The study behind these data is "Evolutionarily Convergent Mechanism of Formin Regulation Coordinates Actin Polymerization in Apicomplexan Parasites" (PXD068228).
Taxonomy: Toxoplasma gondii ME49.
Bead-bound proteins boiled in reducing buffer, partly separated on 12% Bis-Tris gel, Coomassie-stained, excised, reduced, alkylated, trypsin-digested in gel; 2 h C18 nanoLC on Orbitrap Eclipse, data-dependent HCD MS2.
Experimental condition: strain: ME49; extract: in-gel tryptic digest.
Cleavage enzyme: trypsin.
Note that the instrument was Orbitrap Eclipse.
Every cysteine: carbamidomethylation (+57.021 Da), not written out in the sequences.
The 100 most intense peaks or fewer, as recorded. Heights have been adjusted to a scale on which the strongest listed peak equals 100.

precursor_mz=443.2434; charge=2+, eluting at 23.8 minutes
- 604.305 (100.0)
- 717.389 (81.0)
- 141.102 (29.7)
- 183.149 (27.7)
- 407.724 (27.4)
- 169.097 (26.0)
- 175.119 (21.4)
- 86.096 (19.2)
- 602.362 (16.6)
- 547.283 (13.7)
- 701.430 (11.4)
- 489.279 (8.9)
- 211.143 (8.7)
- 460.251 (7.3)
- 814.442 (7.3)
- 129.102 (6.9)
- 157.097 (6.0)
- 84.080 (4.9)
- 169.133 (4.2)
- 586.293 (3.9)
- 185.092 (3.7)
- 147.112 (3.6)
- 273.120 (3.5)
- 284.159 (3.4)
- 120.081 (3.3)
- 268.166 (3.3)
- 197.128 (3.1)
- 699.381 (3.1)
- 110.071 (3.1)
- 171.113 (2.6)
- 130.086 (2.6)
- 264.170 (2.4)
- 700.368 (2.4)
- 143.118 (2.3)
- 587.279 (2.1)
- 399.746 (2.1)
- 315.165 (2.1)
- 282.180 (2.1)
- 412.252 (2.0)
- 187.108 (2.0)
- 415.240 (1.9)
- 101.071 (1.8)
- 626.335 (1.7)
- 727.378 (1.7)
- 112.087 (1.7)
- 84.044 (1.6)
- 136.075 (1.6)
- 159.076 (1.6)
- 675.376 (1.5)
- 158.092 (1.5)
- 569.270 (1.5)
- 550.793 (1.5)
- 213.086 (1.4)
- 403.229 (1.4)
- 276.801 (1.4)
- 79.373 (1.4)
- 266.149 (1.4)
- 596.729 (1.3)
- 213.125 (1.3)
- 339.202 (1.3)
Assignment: APLGSGLDR (very high)
PTMs: none
Formula: C37H64N12O13
Calculated mass: 884.4716 Da
Bonds covered: 7 of 8
Protein: Endonuclease IV APN (TGME49_288680, S8EZS4)
Protein's organism: Toxoplasma gondii
Residues the ladder does not order: L7-D8
Peak assignments:
  86.096 Imm-L/I
  112.087 Imm-R-NH3
  141.102 a2+
  143.118 internal LG-CO
  158.092 y1-NH3+
  169.097 b2+
  171.113 internal LG
  175.119 y1+
  183.149 internal PL-CO
  211.143 internal PL
  264.170 b3-H2O+
  268.166 internal PLG
  273.120 y2-NH3+
  282.180 b3+
  315.165 internal LGSG
  339.202 b4+
  403.229 y3+
  407.724 y8++
  460.251 y4+
  547.283 y5+
  586.293 y6-H2O+
  587.279 y6-NH3+
  604.305 y6+
  699.381 y7-H2O+
  700.368 y7-NH3+
  717.389 y7+
  814.442 y8+